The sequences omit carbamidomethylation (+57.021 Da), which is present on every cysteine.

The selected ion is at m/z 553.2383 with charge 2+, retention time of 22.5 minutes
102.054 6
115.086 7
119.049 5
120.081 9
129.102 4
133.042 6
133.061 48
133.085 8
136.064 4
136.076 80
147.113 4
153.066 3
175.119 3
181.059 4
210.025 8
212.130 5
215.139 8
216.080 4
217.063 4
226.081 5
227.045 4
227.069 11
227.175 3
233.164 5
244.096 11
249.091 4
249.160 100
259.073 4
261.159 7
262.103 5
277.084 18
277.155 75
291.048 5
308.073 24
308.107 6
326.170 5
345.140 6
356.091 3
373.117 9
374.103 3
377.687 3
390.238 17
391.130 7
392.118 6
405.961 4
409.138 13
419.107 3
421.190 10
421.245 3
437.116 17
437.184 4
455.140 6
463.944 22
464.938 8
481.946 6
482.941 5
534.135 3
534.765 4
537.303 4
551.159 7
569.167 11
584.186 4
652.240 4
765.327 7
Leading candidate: YLLFCM[Oxidation]EN, probability 0.99
Modified residues: oxidation on M6
Monoisotopic mass: 1104.4620 Da
Precursor mass error: +0.0 ppm
Share of listed intensity explained: 73%
Cleavages seen: 6 of 7
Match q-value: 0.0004
From protein: Beta-lactoglobulin (LGB, P02754)
Taxon: Bos taurus
Cleavage: one end was not made by the enzyme
Order not shown by the fragments: Y1-L2
Explained peaks:
102.054,Imm-E
120.081,Imm-F
133.042,Imm-C(cam)
133.061,y1
136.076,Imm-Y
227.175,internal-LL
233.164,internal-LF-CO
249.091,internal-M[Oxidation]E-CO
249.160,a2
259.073,internal-M[Oxidation]E-H2O
261.159,internal-LF
262.103,y2
277.084,internal-M[Oxidation]E
277.155,b2
308.073,internal-CM[Oxidation]
308.107,internal-FC
345.140,y3-CH4SO
390.238,b3
391.130,y3-H2O
409.138,y3
419.107,internal-CM[Oxidation]E-H2O
421.190,internal-LFC
437.116,internal-CM[Oxidation]E
455.140,internal-FCM[Oxidation]
537.303,b4
551.159,y4-H2O
569.167,y4
584.186,internal-FCM[Oxidation]E
652.240,y5-CH4SO
765.327,y6-CH4SO

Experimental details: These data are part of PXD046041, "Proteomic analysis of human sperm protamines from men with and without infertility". Organism: Homo sapiens. Sample conditions: material: sperm; extract: acid-extracted protamines, gel bands of protamine 1 and 2. The sample was digested using trypsin. Run on Orbitrap Fusion Lumos.